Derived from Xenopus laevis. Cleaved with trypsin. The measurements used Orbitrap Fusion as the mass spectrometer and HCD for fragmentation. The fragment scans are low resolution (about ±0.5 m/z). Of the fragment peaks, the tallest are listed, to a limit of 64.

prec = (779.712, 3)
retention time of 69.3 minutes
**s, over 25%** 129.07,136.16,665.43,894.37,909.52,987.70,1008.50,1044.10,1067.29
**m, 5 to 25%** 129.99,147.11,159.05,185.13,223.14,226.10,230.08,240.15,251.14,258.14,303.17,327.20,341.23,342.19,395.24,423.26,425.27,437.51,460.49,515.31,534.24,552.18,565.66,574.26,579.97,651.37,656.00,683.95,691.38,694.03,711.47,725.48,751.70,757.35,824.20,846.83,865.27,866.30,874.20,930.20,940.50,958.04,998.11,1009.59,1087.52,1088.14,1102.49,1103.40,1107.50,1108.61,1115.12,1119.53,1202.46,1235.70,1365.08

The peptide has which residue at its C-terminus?
Residue: lysine (K).

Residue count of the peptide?
20 residues long.

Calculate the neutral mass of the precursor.
Subtract 1.00728 from the m/z and multiply the result by 3: 2336.114 Da.

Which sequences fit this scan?
YSGNEAHDVEKVVEDIEYLK, probability 99%

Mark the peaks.
129.07,y1-H2O
136.16,immonium Y
147.11,y1
223.14,a2
251.14,b2
423.26,y3
534.24,y4-H2O or b5-NH3
552.18,y4 or b10 2+
665.43,y5
874.20,b8
909.52,y7
958.04,b17 2+
1008.50,y8
1009.59,y8 isotope
1044.10,y18 2+
1102.49,b10
1103.40,b10 isotope
1107.50,y9
1108.61,y9 isotope
1235.70,y10

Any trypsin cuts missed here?
Uncut after K11; total 1.

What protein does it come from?
NADH dehydrogenase [ubiquinone] 1 alpha subcomplex subunit 10, mitochondrial (ndufa10.S, Q6NTQ9), residues 254 to 273.